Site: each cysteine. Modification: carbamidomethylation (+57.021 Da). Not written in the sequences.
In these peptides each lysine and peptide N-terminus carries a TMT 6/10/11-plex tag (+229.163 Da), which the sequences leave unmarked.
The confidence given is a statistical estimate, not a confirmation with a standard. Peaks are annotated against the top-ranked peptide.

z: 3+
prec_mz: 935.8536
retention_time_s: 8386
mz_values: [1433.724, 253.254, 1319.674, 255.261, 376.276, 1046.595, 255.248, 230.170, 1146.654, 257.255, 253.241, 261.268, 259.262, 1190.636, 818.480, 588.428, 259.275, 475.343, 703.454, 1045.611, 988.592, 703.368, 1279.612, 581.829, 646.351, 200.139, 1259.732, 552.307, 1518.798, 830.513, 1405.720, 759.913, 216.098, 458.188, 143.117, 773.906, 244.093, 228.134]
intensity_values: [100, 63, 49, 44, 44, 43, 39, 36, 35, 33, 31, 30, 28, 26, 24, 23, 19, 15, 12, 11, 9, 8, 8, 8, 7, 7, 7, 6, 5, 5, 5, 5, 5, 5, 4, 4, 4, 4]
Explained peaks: y1 +K (376.276) | y2 +V (475.343) | y3 +L (588.428) | y4 +D (703.454) | y5 +D (818.480) | y7 +GI (988.592) | y8 +G (1045.611) | y9 +T (1146.654) | y10 +I (1259.732) | b3 +KNE (830.513) | b5 +TD (1046.595) | b6²⁺ +G (552.307) | b7 +S (1190.636) | b8 +E (1319.674) | b9 +N (1433.724) | b10²⁺ +I (773.906) | internal-NI-CO (200.139) | internal-TGG (216.098) | internal-NI (228.134) | internal-NE (244.093) | intact tag (230.170)
Peptide: KNETDGSENIITGGIDDLVK (99%)
Modified residues: only the fixed ones; Elemental formula: C112[13C]12H208N27[15N]3O42; Calculated mass: 2804.5376 Da; Precursor mass error: +0.5 ppm; Matched intensity: 58%; Protein: WD repeat-containing protein 61 (MGAL_10B026587, A0A8B6GS64); Residues: 27-46; Measured neutral mass: 2804.539 Da

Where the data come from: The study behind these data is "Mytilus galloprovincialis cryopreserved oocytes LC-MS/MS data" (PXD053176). Organism of origin: Mytilus galloprovincialis. The sample: material: oocytes; multiplexed conditions: seawater control, DMSO 1.5 M, ethylene glycol 1.5 M, each cryoprotectant with flash freezing or monitored slow freezing; fraction: 4. Enzyme used for proteolysis: trypsin. The instrument was LTQ Orbitrap Elite.